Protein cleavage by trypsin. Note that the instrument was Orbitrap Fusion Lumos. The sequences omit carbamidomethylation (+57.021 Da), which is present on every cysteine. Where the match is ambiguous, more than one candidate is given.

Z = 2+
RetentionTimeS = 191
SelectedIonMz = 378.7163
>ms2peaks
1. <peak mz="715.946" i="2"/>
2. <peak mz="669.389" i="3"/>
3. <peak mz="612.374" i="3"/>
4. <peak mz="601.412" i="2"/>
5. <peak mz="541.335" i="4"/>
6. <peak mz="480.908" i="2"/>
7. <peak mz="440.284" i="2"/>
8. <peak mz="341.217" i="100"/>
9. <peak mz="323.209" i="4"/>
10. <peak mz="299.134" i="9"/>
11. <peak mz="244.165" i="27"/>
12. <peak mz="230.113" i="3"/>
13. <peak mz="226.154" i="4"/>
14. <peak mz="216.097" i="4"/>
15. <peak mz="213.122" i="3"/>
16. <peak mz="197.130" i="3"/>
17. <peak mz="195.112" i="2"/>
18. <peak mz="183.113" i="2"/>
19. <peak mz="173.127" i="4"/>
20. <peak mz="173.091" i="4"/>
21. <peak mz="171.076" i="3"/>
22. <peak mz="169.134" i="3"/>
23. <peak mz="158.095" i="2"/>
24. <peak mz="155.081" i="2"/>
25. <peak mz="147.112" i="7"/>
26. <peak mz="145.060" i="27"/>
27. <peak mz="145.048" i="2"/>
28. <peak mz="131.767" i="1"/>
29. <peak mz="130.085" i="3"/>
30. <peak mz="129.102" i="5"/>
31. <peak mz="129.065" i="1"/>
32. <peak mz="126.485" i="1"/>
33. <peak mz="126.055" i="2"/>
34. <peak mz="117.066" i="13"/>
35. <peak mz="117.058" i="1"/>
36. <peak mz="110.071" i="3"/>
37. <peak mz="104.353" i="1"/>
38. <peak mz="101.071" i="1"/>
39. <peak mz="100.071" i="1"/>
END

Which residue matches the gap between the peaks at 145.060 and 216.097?
It works out to 71.037, which fits alanine (A) (residue mass 71.037).

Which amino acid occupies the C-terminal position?
K, that is, lysine.

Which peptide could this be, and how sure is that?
{"SGATVPPK": "99%"}

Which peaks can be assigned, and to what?
101.071 is internal-GA-CO, 117.066 is a2+, 129.065 is internal-GA, 129.102 is y1-H2O+, 130.085 is y1-NH3+, 145.060 is b2+, 147.112 is y1+, 155.081 is internal-AT-H2O, 169.134 is internal-VP-CO, 173.091 is internal-AT, 195.112 is internal-PP, 197.130 is internal-VP, 216.097 is b3+, 226.154 is y2-H2O+, 230.113 is internal-GAT, 244.165 is y2+, 299.134 is b4-H2O+, 323.209 is y3-H2O+, 341.217 is y3+, 440.284 is y4+, 541.335 is y5+, 612.374 is y6+, 669.389 is y7+

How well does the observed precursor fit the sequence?
The m/z should be 378.7162 in theory, so the error is +0.4 ppm.

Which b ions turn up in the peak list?
b2 and b3.